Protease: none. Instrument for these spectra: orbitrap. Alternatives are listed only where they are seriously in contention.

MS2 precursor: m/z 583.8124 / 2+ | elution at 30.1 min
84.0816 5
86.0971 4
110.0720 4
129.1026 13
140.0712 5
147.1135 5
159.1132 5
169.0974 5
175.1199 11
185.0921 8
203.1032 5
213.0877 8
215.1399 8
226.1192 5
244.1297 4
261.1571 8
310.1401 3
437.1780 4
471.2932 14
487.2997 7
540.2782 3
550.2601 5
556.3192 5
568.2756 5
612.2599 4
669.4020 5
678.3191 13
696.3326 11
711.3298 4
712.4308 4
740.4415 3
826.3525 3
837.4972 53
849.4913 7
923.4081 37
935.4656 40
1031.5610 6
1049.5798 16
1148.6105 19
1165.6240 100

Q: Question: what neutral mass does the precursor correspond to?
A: Computed: 1165.610 Da. Method: (m/z − 1.00728) × 2.

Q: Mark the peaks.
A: y1 (147.1135), y2 (261.1571), y4 (471.2932), y6 (712.4308), y7 (849.4913), b5 (568.2756), b6 (696.3326), y1-H2O (129.1026), y2-NH3 (244.1297), b2-H2O (213.0877), b4-H2O (437.1780), b5-H2O (550.2601), b6-H2O (678.3191), a2 (203.1032), a5 (540.2782), imm. K-NH3 (84.0816), imm. L/I (86.0971), imm. H (110.0720)

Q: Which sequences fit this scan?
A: ETSHLQPLNK (confidence 99%)